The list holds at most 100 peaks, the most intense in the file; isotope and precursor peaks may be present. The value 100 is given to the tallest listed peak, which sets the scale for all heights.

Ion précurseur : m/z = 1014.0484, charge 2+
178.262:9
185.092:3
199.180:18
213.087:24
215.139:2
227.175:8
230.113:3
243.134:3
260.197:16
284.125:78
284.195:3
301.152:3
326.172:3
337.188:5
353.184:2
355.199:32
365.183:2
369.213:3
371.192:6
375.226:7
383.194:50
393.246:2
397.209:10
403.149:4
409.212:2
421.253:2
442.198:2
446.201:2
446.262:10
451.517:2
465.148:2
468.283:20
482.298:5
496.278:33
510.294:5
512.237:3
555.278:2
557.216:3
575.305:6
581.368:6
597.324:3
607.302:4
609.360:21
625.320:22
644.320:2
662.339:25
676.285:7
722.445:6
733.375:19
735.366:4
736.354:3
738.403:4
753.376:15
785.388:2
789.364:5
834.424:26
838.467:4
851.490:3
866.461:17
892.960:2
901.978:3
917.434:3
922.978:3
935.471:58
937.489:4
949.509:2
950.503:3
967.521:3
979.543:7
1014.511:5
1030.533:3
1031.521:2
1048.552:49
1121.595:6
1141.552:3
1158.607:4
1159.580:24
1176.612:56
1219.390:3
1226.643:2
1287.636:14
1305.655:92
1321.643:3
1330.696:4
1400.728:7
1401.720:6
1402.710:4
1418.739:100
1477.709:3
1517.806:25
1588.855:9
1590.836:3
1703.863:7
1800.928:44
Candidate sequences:
* LLPDAVLEQLTTASEADIK (confidence 0.99)
Monoisotopic mass: 2026.0834 Da | Precursor error: -0.6 ppm | Protein match: U3 small nucleolar RNA-associated protein NOL7 (Nol7, Q9D7Z3) | Position in protein: 109-127 | Residues the ladder does not order: I18-K19
Annotated peaks: int(PD-CO) = 185.09, a2 = 199.18, int(PD) = 213.09, int(LT) = 215.14, b2 = 227.18, int(LE) = 243.13, y2 = 260.20, int(PDA) = 284.13, int(AVL) = 284.20, int(LPD) = 326.17, int(LEQ-H2O) = 353.18, int(LEQ) = 371.19, y3 = 375.23, int(PDAV) = 383.19, int(LPDA) = 397.21, int(SEAD) = 403.15, y4 = 446.26, a5 = 482.30, int(PDAVL) = 496.28, b5 = 510.29, y5 = 575.31, a6 = 581.37, b6 = 609.36, int(PDAVLE) = 625.32, y6-H2O = 644.32, y6 = 662.34, b7 = 722.45, y7 = 733.38, y8 = 834.42, b8 = 851.49, y9 = 935.47, b9 = 979.54, y10-H2O = 1030.53, y10-NH3 = 1031.52, y10 = 1048.55, y11-H2O = 1158.61, y11-NH3 = 1159.58, y11 = 1176.61, y12-H2O = 1287.64, y12 = 1305.66, y13-H2O = 1400.73, y13-H2O 13C = 1401.72, y13 = 1418.74, y14 = 1517.81, y15 = 1588.86, y16 = 1703.86, y17 = 1800.93

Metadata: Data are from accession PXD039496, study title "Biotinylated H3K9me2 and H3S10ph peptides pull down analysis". The analysed material came from Mus musculus. Cleavage enzyme: trypsin. The spectra were recorded on Orbitrap Fusion Lumos. Fragments with a clear isotope pattern were recalculated as singly charged ions.